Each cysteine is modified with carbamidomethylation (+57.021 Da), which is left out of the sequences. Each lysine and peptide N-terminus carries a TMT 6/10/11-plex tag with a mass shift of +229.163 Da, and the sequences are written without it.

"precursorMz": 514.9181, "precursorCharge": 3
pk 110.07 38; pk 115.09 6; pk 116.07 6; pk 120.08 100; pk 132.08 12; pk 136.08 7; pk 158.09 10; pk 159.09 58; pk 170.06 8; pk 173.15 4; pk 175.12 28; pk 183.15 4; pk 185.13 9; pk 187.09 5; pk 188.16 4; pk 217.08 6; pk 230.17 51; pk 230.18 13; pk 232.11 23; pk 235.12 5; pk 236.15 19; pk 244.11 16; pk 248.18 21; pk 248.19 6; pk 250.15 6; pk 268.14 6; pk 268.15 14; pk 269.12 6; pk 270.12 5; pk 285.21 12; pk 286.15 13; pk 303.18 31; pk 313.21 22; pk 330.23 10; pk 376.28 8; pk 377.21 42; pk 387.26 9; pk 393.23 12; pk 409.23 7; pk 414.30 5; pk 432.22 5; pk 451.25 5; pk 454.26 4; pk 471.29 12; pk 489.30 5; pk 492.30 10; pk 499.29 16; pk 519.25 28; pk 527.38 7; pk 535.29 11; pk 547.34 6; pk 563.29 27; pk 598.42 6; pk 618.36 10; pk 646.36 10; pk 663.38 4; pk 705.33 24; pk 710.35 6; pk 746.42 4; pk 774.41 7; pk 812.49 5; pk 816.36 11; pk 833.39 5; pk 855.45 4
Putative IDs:
1. M[Oxidation]WFQWSEQR (confidence 99%)
Monoisotopic mass: 1541.7288 Da
Explained intensity: 54%
Annotation: {"120.08": "Imm-F", "159.09": "Imm-W", "230.17": "whole tag", "377.21": "b1", "303.18": "y2", "175.12": "y1", "519.25": "y4", "563.29": "b2", "705.33": "y5", "499.29": "b2-CH4SO", "286.15": "y2-NH3", "535.29": "a2", "816.36": "y6-NH3", "646.36": "b3-CH4SO", "158.09": "y1-NH3", "774.41": "b4-CH4SO", "710.35": "b3", "217.08": "SE internal", "432.22": "y3", "833.39": "y6"}

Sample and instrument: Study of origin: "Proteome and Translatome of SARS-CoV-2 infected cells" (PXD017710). Species of origin: Homo sapiens. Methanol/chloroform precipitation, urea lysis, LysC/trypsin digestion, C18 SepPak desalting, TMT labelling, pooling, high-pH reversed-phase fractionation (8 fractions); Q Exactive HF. Sample details: run type: fraction series; material: cells; fraction: 8. The proteins underwent trypsin digestion. Instrument: Q Exactive HF; fragmentation: HCD.